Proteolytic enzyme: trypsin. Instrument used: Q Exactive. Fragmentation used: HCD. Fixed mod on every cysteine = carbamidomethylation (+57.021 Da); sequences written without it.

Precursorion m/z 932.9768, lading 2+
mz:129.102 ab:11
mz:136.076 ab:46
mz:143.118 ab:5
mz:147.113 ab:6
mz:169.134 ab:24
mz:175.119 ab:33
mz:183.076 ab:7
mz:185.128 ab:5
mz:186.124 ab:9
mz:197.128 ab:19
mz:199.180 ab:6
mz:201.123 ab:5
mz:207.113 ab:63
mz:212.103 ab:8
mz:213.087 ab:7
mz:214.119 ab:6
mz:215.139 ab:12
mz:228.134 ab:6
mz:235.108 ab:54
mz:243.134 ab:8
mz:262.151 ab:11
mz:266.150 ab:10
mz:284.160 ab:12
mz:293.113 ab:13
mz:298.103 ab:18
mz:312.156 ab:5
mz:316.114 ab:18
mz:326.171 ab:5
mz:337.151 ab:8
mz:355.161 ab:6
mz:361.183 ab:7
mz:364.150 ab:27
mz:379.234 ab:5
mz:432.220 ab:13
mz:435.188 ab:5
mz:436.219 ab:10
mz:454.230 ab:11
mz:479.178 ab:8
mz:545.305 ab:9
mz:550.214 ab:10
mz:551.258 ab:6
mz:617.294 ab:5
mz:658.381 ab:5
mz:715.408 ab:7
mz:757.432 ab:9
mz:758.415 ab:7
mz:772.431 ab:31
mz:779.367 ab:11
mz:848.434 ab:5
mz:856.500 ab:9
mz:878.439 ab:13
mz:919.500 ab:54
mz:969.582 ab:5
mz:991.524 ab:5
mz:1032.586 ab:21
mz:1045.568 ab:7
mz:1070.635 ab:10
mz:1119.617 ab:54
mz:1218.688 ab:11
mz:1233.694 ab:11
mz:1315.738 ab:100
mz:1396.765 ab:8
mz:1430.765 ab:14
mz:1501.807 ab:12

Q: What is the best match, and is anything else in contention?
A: AYEADPVSIFGGIIAAN(deam)R 98%

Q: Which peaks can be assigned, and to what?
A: imm. Y 136.076, PV-CO internal 169.134, y1 175.119, IA internal 185.128, PV internal 197.128, SI internal 201.123, a2 207.113, DP internal 213.087, GGI internal 228.134, b2 235.108, PVS-H2O internal 266.150, PVS internal 284.160, YE internal 293.113, EAD-H2O internal 298.103, DPV internal 312.156, EAD internal 316.114, y3 361.183, b3 364.150, y4 432.220, b4 435.188, YEAD internal 479.178, y5 545.305, b5 550.214, y7 715.408, y8 772.431, y9 919.500, y10 1032.586, y11 1119.617, y12 1218.688, y13 1315.738, y14 1430.765, y15 1501.807

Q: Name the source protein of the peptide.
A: Bifunctional purine biosynthesis protein PurH (purH, A3DEU9, Acetivibrio thermocellus), residues 294 to 311.